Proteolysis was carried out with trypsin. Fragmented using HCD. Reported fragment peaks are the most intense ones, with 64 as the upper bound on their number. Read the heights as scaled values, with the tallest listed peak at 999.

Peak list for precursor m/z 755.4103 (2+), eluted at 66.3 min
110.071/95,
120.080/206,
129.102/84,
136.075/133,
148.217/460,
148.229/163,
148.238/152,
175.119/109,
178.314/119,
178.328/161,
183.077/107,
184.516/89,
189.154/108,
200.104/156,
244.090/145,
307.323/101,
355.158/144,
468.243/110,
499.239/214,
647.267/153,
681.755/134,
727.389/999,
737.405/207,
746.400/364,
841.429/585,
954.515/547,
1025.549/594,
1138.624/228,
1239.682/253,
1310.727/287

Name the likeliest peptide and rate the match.
QAATLAINPPTAWR 99%

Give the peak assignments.
y1 175.12, b2-NH3 183.08, b2 200.10, b4-NH3 355.16, b5-NH3 468.24, y6 727.39, precursor-H2O++ 746.40, y7 841.43, y8 954.52, y9 1025.55, y10 1138.62, y11 1239.68, y12 1310.73